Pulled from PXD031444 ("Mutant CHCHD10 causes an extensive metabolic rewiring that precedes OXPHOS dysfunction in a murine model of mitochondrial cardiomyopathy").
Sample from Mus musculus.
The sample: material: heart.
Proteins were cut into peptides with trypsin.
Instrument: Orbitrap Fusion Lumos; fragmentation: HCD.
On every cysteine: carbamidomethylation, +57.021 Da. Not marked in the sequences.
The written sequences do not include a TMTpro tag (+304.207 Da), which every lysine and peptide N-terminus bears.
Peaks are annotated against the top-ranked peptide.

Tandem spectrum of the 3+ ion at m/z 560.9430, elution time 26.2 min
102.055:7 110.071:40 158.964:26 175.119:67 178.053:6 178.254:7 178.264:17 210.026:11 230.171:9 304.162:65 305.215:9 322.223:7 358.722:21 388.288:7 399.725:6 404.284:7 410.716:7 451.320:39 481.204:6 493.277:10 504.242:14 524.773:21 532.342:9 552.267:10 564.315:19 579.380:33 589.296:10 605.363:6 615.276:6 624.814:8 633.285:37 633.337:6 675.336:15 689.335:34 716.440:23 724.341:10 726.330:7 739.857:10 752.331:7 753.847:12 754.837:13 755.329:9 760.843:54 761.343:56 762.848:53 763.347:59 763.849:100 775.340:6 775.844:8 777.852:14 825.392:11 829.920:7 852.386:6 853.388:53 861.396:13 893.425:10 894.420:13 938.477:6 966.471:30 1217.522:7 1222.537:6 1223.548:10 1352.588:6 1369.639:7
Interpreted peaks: 175.119 is y1; 304.162 is y2; 504.242 is y4; 633.285 is y5; 404.284 is b1; 532.342 is b2; 399.725 is b4++; 524.773 is b6++; 589.296 is b7++; 624.814 is b8++; 689.335 is b9++; 615.276 is y5-H2O; 102.055 is imm. E; 110.071 is imm. H; 305.215 is intact tag
Shortlist:
  VQHELDEAEER with a sodium ion in place of a proton (+21.982 Da); the site is not settled - 0.90